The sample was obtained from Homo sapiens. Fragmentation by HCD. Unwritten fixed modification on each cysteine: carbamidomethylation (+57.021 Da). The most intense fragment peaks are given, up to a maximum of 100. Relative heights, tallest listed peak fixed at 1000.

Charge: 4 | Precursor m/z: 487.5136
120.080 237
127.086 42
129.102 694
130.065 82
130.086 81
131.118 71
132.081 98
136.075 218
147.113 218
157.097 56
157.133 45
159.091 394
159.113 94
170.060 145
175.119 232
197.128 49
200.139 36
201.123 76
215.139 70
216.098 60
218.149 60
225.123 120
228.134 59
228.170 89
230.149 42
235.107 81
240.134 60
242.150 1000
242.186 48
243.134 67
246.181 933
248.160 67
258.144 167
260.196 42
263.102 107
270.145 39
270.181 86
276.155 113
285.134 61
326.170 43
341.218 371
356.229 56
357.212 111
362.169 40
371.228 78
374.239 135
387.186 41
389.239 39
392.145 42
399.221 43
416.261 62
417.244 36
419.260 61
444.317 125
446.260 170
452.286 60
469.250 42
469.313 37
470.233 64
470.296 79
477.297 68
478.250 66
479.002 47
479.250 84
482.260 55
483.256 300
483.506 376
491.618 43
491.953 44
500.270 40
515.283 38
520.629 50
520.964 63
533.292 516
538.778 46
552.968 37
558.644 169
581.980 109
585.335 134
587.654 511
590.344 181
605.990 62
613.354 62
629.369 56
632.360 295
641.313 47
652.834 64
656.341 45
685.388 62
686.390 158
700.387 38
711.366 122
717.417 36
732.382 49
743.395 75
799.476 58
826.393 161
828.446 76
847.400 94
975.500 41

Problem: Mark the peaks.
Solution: {"y1 +R": 175.12, "y3 +LE": 417.24, "y5 +PA": 585.34, "y8^2+ +LVR": 477.30, "y10^2+ +PE": 590.34, "y12^3+ +HR": 491.62, "y13^3+ +S": 520.63, "y14^3+ +N": 558.64, "y15^3+ +S": 587.65, "b7-18": 847.40, "parent-17^4+": 483.26, "Imm-W": 159.09, "parent-17^4+ M+1": 483.51, "y12^3+ M+1": 491.95, "y13^3+ M+1": 520.96}

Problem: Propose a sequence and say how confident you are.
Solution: WSNSHRPELVRPALER - confident, 99%

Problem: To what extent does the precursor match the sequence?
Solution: We calculate m/z 487.5131, so the error is +0.9 ppm.

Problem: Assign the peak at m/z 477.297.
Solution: The signal at m/z 477.297 is annotated y8^2+: the last 8 residues (LVRPALER), charge 2+.

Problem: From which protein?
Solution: Aldo-keto reductase family 1 member C2 (AKR1C2, P52895), residues 86 to 101.